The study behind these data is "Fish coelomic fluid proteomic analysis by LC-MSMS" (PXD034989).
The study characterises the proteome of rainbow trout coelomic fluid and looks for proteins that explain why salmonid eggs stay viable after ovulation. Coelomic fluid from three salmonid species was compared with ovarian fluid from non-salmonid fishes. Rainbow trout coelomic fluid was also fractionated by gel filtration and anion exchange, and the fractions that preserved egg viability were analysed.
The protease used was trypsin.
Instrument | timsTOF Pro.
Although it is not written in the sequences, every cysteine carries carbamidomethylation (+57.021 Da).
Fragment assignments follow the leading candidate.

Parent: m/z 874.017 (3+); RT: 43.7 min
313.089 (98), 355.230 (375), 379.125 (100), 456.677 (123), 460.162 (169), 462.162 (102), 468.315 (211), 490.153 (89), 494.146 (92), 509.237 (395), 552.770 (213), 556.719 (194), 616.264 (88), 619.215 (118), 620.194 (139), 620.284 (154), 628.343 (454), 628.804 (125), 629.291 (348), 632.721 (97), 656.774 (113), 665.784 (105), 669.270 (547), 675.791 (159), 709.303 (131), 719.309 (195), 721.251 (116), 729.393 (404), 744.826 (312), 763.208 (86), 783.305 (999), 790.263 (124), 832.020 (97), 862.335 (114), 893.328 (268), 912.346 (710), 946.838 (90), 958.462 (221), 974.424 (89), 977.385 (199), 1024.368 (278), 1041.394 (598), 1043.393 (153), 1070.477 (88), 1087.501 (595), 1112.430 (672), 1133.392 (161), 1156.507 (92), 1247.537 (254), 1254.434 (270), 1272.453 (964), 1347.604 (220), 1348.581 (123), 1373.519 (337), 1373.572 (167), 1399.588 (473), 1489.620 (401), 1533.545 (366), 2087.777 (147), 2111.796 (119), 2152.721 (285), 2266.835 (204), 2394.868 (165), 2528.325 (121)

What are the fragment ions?
b3: 355.230
y7++: 456.677
internal TNDE: 460.162
internal TCAE: 462.162
b4: 468.315
y4: 509.237
y9++: 556.719
b5: 628.343
y5: 669.270
y6-CH4SO: 719.309
b6: 729.393
y6: 783.305
y7: 912.346
b8: 958.462
y8-NH3: 1024.368
y8: 1041.394
b9-NH3: 1070.477
b9: 1087.501
y9: 1112.430
y18++: 1133.392
b10: 1247.537
y10-H2O: 1254.434
y10: 1272.453
b11: 1348.581
y11: 1373.519
y12: 1533.545
b17: 2111.796
y17: 2152.721

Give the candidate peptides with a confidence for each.
LLQLCTNDECTCAEENCSM(+15.99)QK (almost certain, 99%)

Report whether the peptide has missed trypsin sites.
No site was missed.

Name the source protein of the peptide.
Complement C3-like (LOC116042833, A0A8C9X1I5, Sander lucioperca), residues 1482 to 1502.

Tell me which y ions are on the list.
y4, y5, y6, y7, y8, y9, y10, y11, y12, y17 and y18.

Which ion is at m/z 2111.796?
The m/z 2111.796 peak is b17, meaning the first 17 residues (LLQLCTNDECTCAEENC), charge 1+.